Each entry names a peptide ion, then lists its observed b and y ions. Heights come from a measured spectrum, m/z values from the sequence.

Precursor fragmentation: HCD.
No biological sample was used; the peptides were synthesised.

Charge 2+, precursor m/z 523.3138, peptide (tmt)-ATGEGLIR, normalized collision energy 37
add_peak(175.1190, 97) y1
add_peak(288.2030, 5) y2
add_peak(301.2073, 21) b1
add_peak(401.2871, 2) y3
add_peak(402.2550, 9) b2
add_peak(458.3085, 44) y4
add_peak(587.3511, 2) y5
add_peak(588.3190, 31) b4
add_peak(644.3726, 12) y6
add_peak(645.3405, 94) b5
add_peak(745.4203, 25) y7
add_peak(758.4246, 100) b6
add_peak(871.5087, 24) b7

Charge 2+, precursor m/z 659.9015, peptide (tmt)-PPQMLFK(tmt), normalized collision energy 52
add_peak(327.2230, 26) b1
add_peak(376.2757, 100) y1
add_peak(424.2757, 5) b2
add_peak(523.3442, 63) y2
add_peak(552.3343, 67) b3
add_peak(636.4282, 21) y3
add_peak(683.3748, 24) b4
add_peak(767.4687, 12) y4
add_peak(796.4589, 5) b5
add_peak(895.5273, 3) y5
add_peak(992.5800, 4) y6

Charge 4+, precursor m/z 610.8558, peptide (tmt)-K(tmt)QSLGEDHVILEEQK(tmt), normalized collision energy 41
add_peak(358.2470, 1) b2(2+)
add_peak(376.2757, 9) y1
add_peak(401.7630, 2) b3(2+)
add_peak(451.9224, 13) b8(3+)
add_peak(458.3050, 3) b4(2+)
add_peak(484.9452, 1) b9(3+)
add_peak(486.8158, 3) b5(2+)
add_peak(504.3343, 7) y2
add_peak(551.3370, 9) b6(2+)
add_peak(608.8505, 100) b7(2+)
add_peak(633.3769, 7) y3
add_peak(677.3800, 16) b8(2+)
add_peak(762.4195, 8) y4
add_peak(763.4066, 2) y11(2+)
add_peak(875.5035, 7) y5
add_peak(988.5876, 3) y6
add_peak(1216.6937, 2) b7

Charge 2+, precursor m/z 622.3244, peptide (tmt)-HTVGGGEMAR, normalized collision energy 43
add_peak(175.1190, 100) y1
add_peak(246.1561, 8) y2
add_peak(367.2291, 45) b1
add_peak(369.7084, 9) b6(2+)
add_peak(377.1966, 50) y3
add_peak(434.2297, 27) b7(2+)
add_peak(468.2768, 35) b2
add_peak(567.3452, 8) b3
add_peak(624.3667, 15) b4
add_peak(677.3035, 32) y7
add_peak(738.4096, 25) b6
add_peak(776.3719, 34) y8
add_peak(867.4522, 53) b7
add_peak(877.4196, 64) y9
add_peak(998.4927, 8) b8
add_peak(1069.5298, 12) b9

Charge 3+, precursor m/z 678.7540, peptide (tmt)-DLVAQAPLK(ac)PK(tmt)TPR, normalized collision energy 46
add_peak(175.1190, 13) y1
add_peak(272.1717, 20) y2
add_peak(345.1971, 100) b1
add_peak(373.2194, 4) y3
add_peak(414.2687, 4) y5(2+)
add_peak(458.2812, 88) b2
add_peak(499.3214, 3) y6(2+)
add_peak(557.3496, 90) b3
add_peak(604.3898, 6) y8(2+)
add_peak(628.3867, 58) b4
add_peak(639.9084, 2) y9(2+)
add_peak(730.4773, 2) y4
add_peak(756.4453, 37) b5
add_peak(997.6356, 4) y6
add_peak(1110.7196, 3) y7
add_peak(1207.7725, 10) y8
add_peak(1278.8096, 3) y9
add_peak(1477.9053, 2) y11